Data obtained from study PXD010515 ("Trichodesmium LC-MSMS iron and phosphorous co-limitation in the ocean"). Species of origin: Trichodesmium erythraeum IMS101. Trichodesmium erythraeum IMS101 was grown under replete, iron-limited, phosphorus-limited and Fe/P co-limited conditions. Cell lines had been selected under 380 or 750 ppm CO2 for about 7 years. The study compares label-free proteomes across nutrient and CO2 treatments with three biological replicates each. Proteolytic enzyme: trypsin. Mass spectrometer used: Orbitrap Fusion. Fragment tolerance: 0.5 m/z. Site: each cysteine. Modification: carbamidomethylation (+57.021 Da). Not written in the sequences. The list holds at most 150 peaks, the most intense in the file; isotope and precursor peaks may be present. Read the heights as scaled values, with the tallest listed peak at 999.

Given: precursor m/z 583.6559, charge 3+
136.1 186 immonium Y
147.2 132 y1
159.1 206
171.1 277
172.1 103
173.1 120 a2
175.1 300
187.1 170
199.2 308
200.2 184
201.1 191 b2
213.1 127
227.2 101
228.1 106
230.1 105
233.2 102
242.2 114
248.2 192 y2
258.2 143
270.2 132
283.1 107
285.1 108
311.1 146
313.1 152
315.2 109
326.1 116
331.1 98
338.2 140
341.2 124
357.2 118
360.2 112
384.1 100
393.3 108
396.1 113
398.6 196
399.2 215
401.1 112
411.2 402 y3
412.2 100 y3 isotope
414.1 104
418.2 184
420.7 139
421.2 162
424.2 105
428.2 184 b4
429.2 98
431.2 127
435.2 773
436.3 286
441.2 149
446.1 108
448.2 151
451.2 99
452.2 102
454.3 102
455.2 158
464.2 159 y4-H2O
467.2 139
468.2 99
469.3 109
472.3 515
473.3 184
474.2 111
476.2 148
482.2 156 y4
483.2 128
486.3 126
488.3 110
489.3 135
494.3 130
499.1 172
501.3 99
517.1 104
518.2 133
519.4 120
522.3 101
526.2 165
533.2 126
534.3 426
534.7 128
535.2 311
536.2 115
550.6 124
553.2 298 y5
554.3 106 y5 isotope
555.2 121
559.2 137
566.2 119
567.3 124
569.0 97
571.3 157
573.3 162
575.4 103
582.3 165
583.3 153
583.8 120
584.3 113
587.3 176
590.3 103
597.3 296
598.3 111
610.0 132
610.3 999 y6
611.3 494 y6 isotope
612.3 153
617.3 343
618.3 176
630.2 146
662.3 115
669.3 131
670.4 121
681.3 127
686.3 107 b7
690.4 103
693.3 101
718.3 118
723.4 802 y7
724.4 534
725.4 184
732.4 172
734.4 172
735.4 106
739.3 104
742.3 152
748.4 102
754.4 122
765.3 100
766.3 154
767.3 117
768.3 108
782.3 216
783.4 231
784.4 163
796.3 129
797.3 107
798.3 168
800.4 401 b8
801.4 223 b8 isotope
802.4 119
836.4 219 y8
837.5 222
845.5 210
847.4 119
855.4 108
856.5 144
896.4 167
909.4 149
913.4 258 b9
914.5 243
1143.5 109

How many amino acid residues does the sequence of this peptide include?
17 residues in total.

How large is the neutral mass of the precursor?
1747.946 Da; that is (m/z − 1.00728) times 3.

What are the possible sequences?
ISVQSNGNLLIGAAYTK
Confidence in the match: confident, 99%

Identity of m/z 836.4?
m/z 836.4 is y8: the last 8 residues (LIGAAYTK), charge 1+.

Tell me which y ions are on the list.
y1, y2, y3, y4, y5, y6, y7 and y8.

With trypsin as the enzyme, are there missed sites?
The peptide contains none.